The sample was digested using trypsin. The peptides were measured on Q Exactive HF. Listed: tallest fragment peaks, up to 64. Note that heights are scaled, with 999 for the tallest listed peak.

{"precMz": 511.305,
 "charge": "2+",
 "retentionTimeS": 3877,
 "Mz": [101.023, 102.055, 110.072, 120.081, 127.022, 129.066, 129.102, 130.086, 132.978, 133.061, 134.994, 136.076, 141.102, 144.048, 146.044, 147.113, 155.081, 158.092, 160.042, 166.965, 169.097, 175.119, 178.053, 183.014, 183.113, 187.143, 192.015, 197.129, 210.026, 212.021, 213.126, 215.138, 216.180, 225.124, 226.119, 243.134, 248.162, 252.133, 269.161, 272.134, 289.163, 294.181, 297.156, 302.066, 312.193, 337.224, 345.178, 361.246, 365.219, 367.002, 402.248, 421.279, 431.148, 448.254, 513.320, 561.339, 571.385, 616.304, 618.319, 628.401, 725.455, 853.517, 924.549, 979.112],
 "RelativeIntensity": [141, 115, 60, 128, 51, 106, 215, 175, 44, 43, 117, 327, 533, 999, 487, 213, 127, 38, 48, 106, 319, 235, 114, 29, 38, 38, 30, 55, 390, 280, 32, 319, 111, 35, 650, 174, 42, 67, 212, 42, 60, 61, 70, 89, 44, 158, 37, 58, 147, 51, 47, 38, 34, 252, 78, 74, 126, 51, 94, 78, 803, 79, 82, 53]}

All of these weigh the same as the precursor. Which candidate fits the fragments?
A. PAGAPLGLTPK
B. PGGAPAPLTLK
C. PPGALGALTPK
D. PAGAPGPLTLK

(D)

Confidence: confident, 99%
Fragment annotation: y7 (725.455) | b3 (226.119) | a2 (141.102) | b2 (169.097) | y1-H2O (129.102) | y1 (147.113) | a4 (269.161) | y1-NH3 (130.086) | internal PGPL (365.219) | y5 (571.385) | y10 (924.549) | y9 (853.517) | y6 (628.401) | b4 (297.156) | internal PGP (252.133) | internal PLT-H2O (294.181) | y3 (361.246) | internal PLT (312.193)